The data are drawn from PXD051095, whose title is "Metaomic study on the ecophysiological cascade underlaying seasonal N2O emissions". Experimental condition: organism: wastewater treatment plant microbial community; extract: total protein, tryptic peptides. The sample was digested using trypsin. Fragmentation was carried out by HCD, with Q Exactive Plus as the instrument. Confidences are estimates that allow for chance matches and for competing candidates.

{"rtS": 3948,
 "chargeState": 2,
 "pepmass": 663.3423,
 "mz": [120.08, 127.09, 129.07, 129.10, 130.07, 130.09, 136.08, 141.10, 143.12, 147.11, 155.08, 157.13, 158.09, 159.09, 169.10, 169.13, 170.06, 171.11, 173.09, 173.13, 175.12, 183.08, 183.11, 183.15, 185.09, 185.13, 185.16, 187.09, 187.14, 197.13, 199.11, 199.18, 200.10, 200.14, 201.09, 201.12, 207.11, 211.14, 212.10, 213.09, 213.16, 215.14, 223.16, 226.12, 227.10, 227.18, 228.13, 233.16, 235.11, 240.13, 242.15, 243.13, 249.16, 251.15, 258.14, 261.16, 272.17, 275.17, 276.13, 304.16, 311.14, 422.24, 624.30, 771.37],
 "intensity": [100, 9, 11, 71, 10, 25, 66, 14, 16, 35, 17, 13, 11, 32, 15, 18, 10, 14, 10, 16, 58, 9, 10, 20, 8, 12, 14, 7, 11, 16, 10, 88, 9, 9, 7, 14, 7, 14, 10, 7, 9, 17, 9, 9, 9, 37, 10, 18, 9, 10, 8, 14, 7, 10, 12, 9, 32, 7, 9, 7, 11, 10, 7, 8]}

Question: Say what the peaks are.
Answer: 120.08 imm(F), 129.10 y1-H2O, 130.09 y1-NH3, 147.11 y1, 199.18 a2, 227.18 b2, 258.14 y2-NH3, 275.17 y2, 422.24 y3, 624.30 y5, 771.37 y6

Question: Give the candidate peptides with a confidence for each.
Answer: LLEAQFSDFQK 99%

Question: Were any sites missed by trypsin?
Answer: No site was missed.

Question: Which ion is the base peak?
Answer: m/z 120.08 is labelled imm(F), which refers to the immonium ion of phenylalanine.

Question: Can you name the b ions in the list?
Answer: b2.